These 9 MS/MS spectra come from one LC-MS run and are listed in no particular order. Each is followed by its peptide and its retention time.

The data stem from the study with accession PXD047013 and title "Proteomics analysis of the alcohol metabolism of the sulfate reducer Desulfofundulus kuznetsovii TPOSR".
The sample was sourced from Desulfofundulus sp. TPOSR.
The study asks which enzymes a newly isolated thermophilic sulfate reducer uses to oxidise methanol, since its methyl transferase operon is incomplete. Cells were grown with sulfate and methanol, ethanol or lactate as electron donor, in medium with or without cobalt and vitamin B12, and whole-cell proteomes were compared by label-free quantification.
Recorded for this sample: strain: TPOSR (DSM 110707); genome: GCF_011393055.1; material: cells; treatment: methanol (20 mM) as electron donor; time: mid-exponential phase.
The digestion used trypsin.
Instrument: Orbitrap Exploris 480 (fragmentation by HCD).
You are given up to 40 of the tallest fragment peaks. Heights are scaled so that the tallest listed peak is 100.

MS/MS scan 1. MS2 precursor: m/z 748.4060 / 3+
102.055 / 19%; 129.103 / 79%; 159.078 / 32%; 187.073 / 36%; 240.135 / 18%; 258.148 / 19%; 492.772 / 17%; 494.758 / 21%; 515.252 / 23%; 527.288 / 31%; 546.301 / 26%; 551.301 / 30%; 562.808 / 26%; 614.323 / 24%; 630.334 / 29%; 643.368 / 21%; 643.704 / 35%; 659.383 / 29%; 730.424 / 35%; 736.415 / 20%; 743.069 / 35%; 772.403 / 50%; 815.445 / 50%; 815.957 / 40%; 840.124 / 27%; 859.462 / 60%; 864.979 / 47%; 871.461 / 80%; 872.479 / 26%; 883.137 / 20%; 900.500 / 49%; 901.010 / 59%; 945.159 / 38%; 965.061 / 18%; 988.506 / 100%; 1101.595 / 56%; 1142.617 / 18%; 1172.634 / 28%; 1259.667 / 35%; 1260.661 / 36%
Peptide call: DAEKAVSAVLSAIEEALARGDK
Confidence in the match: high, 99%
Next best: none
Peak labels: 102.055 (immonium E), 129.103 (y1-18), 159.078 (a2), 187.073 (b2), 240.135 (int. EK-18), 258.148 (int. EK), 492.772 (b10^2), 494.758 (y9^2), 515.252 (b5), 527.288 (b11-18^2), 546.301 (y5), 551.301 (y10^2), 562.808 (b12-18^2), 614.323 (b6), 630.334 (y12^2), 643.368 (y19^3), 643.704 (y19^3+i), 659.383 (y6), 730.424 (y7), 736.415 (y14^2), 815.445 (y16^2), 859.462 (y8), 864.979 (y17^2), 871.461 (b9), 900.500 (y18^2), 988.506 (y9), 1101.595 (y10), 1142.617 (b12), 1172.634 (y11), 1259.667 (y12), 1260.661 (y12+i)
Eluted at 55.9 min

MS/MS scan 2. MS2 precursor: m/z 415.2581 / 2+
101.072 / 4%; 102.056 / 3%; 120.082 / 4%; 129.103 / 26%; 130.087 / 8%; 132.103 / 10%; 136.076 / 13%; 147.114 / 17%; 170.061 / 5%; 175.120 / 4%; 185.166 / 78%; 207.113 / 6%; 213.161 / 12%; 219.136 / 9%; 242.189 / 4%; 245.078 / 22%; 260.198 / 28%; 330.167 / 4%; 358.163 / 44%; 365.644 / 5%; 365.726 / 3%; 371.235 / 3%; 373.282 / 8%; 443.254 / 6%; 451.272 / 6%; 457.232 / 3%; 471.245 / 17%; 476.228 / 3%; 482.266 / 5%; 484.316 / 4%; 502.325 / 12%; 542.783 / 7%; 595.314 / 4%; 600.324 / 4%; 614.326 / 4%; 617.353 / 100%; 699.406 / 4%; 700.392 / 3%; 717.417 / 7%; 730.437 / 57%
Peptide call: VIDEIIK
Confidence in the match: high, 99%
Next best: none
Peak labels: 102.056 (immonium E), 129.103 (y1-18), 130.087 (y1-17), 147.114 (y1), 185.166 (a2), 213.161 (b2), 242.189 (y2-18), 245.078 (int. DE), 260.198 (y2), 358.163 (int. IDE), 365.726 (y6^2), 373.282 (y3), 457.232 (b4), 471.245 (int. IDEI), 484.316 (y4-18), 502.325 (y4), 600.324 (y5-17), 617.353 (y5), 730.437 (y6)
Eluted at 19.6 min

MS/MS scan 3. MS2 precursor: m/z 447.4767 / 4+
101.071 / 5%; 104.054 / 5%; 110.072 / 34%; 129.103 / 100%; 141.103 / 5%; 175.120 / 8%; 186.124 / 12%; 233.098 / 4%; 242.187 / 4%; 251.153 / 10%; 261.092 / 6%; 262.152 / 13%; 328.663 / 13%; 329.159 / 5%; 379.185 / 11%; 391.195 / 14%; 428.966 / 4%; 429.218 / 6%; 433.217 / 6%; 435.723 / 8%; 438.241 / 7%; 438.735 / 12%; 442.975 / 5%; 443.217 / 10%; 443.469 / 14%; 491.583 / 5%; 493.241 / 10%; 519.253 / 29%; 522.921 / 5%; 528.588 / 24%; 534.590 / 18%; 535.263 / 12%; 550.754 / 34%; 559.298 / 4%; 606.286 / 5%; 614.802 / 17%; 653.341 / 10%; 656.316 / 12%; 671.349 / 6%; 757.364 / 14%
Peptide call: GKEMLKDDITHQESR
Confidence in the match: high, 99%
Next best: none
Peak labels: 101.071 (immonium Q), 104.054 (immonium M), 110.072 (immonium H), 175.120 (y1), 186.124 (b2), 233.098 (int. EM-28), 242.187 (int. LK), 261.092 (int. EM), 262.152 (y2), 328.663 (y5^2), 329.159 (y8^3), 379.185 (y6^2), 391.195 (y3), 435.723 (y7^2), 442.975 (prec-18^4), 443.217 (prec-17^4), 443.469 (prec-17^4+i), 491.583 (y12^3), 493.241 (y8^2), 519.253 (y4), 534.590 (y13^3), 550.754 (y9^2), 559.298 (b5), 606.286 (y10-17^2), 614.802 (y10^2), 656.316 (y5), 671.349 (y11^2), 757.364 (y6)
Eluted at 11.3 min

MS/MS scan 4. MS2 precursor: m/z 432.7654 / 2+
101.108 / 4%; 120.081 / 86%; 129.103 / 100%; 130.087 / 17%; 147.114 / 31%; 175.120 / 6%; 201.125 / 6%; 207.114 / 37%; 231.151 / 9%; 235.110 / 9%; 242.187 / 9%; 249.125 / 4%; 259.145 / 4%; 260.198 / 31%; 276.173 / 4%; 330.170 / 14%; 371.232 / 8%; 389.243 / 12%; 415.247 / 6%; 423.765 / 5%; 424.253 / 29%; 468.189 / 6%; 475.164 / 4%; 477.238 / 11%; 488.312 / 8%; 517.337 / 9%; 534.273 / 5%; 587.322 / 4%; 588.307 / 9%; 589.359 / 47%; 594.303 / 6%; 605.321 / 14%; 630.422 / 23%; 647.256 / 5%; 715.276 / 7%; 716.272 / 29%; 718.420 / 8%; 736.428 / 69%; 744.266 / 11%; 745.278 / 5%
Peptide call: KFTVELK
Confidence in the match: high, 99%
Next best: none
Peak labels: 101.108 (a1), 120.081 (immonium F), 129.103 (y1-18), 130.087 (y1-17), 147.114 (y1), 201.125 (int. TV), 242.187 (y2-18), 249.125 (int. FT), 259.145 (b2-17), 260.198 (y2), 276.173 (b2), 330.170 (int. TVE), 371.232 (y3-18), 389.243 (y3), 423.765 (prec-18^2), 424.253 (prec-17^2), 477.238 (int. FTVE), 488.312 (y4), 587.322 (b5-18), 588.307 (b5-17), 589.359 (y5), 718.420 (b6), 736.428 (y6)
Eluted at 16.2 min

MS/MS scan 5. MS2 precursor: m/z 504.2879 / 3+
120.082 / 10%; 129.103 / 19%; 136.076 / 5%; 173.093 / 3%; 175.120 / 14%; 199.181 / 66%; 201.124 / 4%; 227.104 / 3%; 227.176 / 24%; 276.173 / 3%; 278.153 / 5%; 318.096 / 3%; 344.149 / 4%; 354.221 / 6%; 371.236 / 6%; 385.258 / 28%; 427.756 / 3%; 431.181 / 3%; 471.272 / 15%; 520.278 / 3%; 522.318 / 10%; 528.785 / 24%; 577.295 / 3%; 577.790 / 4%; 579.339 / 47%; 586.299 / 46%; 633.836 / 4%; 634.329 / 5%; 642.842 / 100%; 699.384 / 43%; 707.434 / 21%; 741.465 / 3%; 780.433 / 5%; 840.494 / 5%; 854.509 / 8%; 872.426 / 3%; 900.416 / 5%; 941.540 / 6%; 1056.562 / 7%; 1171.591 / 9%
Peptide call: ILLDDSFKGHPLR
Confidence in the match: high, 99%
Next best: none
Peak labels: 120.082 (immonium F), 175.120 (y1), 199.181 (a2), 227.176 (b2), 276.173 (int. FK), 318.096 (int. DDS), 344.149 (int. LDD), 354.221 (y6^2), 385.258 (y3), 427.756 (y7^2), 431.181 (int. LDDS), 471.272 (y8^2), 522.318 (y4), 528.785 (y9^2), 577.295 (y10-18^2), 577.790 (y10-17^2), 579.339 (y5), 586.299 (y10^2), 633.836 (y11-18^2), 634.329 (y11-17^2), 642.842 (y11^2), 699.384 (y12^2), 707.434 (y6), 854.509 (y7), 941.540 (y8), 1056.562 (y9), 1171.591 (y10)
Eluted at 22.6 min

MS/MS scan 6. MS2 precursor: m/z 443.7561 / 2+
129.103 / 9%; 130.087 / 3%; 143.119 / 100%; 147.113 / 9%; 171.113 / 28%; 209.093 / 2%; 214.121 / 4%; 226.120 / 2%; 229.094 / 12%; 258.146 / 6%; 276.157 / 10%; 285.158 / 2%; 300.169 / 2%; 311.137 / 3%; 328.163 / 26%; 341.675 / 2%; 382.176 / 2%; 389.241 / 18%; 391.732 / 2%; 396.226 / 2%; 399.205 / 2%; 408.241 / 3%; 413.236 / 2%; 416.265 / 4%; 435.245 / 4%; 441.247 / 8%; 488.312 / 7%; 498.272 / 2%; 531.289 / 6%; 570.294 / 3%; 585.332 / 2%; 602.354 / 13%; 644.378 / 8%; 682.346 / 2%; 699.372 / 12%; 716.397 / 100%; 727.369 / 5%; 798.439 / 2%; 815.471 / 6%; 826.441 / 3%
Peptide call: AVNNVIEK
Confidence in the match: high, 99%
Next best: none
Peak labels: 129.103 (y1-18), 130.087 (y1-17), 143.119 (a2), 147.113 (y1), 171.113 (b2), 214.121 (int. VN), 229.094 (int. NN), 258.146 (y2-18), 276.157 (y2), 285.158 (b3), 328.163 (int. VNN), 382.176 (b4-17), 389.241 (y3), 399.205 (b4), 408.241 (y7^2), 435.245 (prec-17^2), 441.247 (int. NNVI), 488.312 (y4), 498.272 (b5), 585.332 (y5-17), 602.354 (y5), 699.372 (y6-17), 716.397 (y6), 798.439 (y7-17), 815.471 (y7)
Eluted at 10.9 min

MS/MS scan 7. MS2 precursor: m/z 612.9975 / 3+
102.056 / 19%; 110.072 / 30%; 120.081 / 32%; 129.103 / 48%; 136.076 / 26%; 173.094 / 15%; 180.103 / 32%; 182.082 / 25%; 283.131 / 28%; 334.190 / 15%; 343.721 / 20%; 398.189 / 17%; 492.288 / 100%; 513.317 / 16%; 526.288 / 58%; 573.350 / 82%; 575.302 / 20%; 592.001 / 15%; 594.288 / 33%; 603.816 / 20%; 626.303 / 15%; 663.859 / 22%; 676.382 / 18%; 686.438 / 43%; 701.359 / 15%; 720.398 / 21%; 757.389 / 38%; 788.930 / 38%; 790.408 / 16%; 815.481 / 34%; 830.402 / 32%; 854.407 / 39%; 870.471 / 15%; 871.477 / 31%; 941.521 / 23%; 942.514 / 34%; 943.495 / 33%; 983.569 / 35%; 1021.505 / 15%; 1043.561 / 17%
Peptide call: IM(+15.99)HIDIDPAEIGKNVR
Confidence in the match: high, 99%
Next best: none
Peak labels: 102.056 (immonium E), 110.072 (immonium H), 334.190 (b3-64), 343.721 (y6^2), 398.189 (b3), 492.288 (y9^2), 526.288 (y14^3), 573.350 (y5), 575.302 (y15^3), 626.303 (b5), 663.859 (y12^2), 686.438 (y6), 720.398 (y13^2), 788.930 (y14^2), 815.481 (y7), 854.407 (b7), 983.569 (y9)
Eluted at 24.8 min

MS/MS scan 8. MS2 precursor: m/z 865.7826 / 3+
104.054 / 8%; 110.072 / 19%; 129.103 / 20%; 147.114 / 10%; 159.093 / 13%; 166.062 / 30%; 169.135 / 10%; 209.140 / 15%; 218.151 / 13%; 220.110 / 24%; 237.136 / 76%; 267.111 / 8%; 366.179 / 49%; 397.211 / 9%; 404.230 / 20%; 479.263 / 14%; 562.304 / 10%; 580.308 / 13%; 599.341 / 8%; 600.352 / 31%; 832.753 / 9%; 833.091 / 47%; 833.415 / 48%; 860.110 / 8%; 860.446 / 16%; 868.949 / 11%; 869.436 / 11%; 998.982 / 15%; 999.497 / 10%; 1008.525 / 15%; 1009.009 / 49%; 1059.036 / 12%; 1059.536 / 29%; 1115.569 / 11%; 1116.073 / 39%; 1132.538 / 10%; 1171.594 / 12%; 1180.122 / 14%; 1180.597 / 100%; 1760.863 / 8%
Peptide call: VHELTPEERQAFVEAMQPVWAK
Confidence in the match: fairly high, 90%
Next best: none
Peak labels: 104.054 (immonium M), 110.072 (immonium H), 129.103 (y1-18), 147.114 (y1), 159.093 (immonium W), 209.140 (a2), 218.151 (y2), 237.136 (b2), 267.111 (int. HE), 366.179 (b3), 404.230 (y3), 479.263 (b4), 562.304 (b5-18), 580.308 (b5), 600.352 (y5), 832.753 (y21^3), 833.415 (b14^2), 860.110 (prec-17^3), 860.446 (prec-17^3+i), 868.949 (b15^2), 999.497 (y17-18^2), 1008.525 (y17^2), 1059.036 (y18^2), 1059.536 (y9), 1115.569 (y19^2), 1171.594 (y20-17^2), 1180.597 (b20-18^2)
Eluted at 33.5 min

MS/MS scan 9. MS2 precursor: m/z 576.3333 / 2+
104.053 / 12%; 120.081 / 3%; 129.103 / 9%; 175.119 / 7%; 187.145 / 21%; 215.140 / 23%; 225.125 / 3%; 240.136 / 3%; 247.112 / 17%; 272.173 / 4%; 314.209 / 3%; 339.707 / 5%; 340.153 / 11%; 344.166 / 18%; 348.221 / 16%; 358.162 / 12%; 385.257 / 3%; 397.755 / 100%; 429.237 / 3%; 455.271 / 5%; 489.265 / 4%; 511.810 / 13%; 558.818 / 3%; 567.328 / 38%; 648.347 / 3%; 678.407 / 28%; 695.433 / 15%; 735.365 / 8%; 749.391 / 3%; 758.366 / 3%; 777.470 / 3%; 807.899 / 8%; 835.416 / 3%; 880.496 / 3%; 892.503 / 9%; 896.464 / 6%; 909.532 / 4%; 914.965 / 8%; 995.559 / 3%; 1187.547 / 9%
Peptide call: EIDVPGRLPR
Confidence in the match: high, 99%
Next best: none
Peak labels: 175.119 (y1), 215.140 (a2), 225.125 (b2-18), 272.173 (y2), 339.707 (y6-17^2), 340.153 (b3-18), 348.221 (y6^2), 358.162 (b3), 385.257 (y3), 397.755 (y7^2), 455.271 (y8^2), 511.810 (y9^2), 567.328 (prec-18^2), 678.407 (y6-17), 695.433 (y6), 749.391 (b7-18), 777.470 (y7-17), 880.496 (b8), 892.503 (y8-17), 909.532 (y8)
Eluted at 19.3 min